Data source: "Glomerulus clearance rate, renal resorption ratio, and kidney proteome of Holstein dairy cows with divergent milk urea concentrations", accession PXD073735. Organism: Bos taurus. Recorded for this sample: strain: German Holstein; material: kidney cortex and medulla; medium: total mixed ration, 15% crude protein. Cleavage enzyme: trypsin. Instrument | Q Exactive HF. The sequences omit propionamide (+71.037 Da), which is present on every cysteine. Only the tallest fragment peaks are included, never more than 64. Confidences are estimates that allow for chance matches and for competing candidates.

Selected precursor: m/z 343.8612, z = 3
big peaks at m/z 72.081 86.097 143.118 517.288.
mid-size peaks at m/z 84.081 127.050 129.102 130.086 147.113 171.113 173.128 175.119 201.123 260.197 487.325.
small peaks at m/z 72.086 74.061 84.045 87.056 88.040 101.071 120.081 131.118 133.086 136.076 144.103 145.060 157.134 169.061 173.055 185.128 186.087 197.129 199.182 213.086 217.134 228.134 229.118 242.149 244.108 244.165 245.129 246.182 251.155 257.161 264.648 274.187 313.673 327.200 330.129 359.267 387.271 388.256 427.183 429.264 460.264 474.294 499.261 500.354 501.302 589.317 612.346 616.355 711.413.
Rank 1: GDNRLDLVK, 0.99
PTMs: none; Molecular formula: C43H76N14O15; Theoretical neutral mass: 1028.5615 Da; Cleavages seen: 5 of 8; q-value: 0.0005; Precursor neutral mass: 1028.562 Da; Order not shown by the fragments: G1-D2, N3-L5
Fragment ions: y1 = 147.113, y1++ = 74.061, y2 = 246.182, y3 = 359.267, y4 = 474.294, y7++ = 429.264, b2 = 173.055, y1-H2O = 129.102, y1-NH3 = 130.086, a2 = 145.060, internal DNRL = 499.261, V immonium = 72.081, K-NH3 immonium = 84.081, L/I immonium = 86.097, N immonium = 87.056, D immonium = 88.040